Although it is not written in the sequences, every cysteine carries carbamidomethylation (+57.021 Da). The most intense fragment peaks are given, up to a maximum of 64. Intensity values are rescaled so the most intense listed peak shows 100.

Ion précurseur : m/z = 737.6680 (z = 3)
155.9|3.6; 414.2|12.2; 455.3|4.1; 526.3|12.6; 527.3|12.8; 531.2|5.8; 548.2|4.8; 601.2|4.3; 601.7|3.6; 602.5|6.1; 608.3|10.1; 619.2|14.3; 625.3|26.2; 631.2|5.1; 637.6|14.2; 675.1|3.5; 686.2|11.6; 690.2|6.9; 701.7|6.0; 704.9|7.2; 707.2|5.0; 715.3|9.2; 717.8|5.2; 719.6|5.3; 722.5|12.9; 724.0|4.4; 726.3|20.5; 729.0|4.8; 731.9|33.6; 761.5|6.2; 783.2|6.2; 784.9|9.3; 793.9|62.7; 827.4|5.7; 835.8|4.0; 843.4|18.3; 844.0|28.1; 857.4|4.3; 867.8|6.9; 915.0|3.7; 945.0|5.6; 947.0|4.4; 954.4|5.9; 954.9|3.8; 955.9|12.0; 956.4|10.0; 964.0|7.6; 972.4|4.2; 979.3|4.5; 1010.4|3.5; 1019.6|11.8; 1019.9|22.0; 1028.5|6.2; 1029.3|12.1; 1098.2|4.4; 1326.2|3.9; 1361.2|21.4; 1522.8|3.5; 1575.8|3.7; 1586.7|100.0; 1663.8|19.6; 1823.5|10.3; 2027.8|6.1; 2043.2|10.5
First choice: VAMSHVTGGGLSGTEHAACTMH
P(correct): 99%
Alternative assignments: none found
Modified residues: only the fixed ones | Molecular formula: C89H143N29O31S3 | Mass error: +7.0 ppm | Explained intensity: 62% | Cleavages seen: 13 of 21 | From protein: Hydroxybenzylsuccinyl-CoA thiolase, subunit B (bhsB, A0A975BX03) | Neutral mass: 2209.982 Da | Cleavage: one end was not made by the enzyme | Order taken from the database: A2-M3, S4-H5, G9-L11, S12-T14, C19-M21
Identified fragments: 1586.7 [y16] | 793.9 [y16^2] | 731.9 [precursor-H2O^3] | 625.3 [b6] | 726.3 [b7] | 1663.8 [b18] | 843.4 [y17^2] | 619.2 [y5] | 637.6 [y19^3] | 526.3 [b5] | 414.2 [y7^2] | 955.9 [y19^2] | 1019.6 [b21-H2O^2] | 686.2 [y13^2 or b21^3] | 956.4 [y8] | 784.9 [y16-H2O^2] | 715.3 [y14^2] | 704.9 [y21^3] | 690.2 [y6] | 1028.5 [b21^2] | 761.5 [b16^2] | 783.2 [b8] | 827.4 [y7] | 548.2 [y4] | 155.9 [y1] | 1010.4 [b11]

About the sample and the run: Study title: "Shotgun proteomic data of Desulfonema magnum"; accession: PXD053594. Species sampled: Desulfonema magnum str. Montpellier. Conditions of this sample: material: cells; medium: p-cresol; extract: whole-cell lysate, in-solution tryptic digest (shotgun). The enzyme used for digestion was trypsin. The peptides were measured on Bruker Daltonics amaZon series. Low-resolution MS/MS; allow 0.5 m/z on fragment masses.